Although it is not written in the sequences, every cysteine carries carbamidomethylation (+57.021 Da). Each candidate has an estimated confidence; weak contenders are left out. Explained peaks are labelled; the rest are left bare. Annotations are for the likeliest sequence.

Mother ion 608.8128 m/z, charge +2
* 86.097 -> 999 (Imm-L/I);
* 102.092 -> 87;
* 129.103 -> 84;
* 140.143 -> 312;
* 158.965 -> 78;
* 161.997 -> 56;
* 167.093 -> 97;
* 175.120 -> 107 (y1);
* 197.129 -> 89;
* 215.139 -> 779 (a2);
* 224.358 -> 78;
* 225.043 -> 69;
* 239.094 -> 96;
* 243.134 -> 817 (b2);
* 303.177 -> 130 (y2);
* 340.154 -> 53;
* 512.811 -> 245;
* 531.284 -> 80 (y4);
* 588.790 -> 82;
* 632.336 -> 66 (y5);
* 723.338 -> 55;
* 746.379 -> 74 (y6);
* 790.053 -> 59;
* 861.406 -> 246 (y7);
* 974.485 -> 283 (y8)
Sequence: IEIDNTVEQR (confident, 99%)
Modified residues: none
Elemental formula: C50H85N15O20
Calculated monoisotopic mass: 1215.6095 Da
Precursor mass error: +1.2 ppm
Matched intensity: 70%
Backbone bonds with an ion: 7 of 9
Protein match: Vacuolar ATP synthase subunit E (BJF96_g3762, A0A2J8EQU3)
Taxon: Verticillium dahliae
Neutral mass: 1215.611 Da
Stretches of unproven order: I1-E2, V7-E8

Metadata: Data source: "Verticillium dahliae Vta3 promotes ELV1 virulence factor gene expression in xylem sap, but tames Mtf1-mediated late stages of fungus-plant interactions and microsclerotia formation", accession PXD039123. Organism: Verticillium dahliae JR2. The digesting enzyme was trypsin. Source instrument: Q Exactive HF. Multiply charged fragments may be listed at their singly charged m/z, since the data were charge-deconvoluted.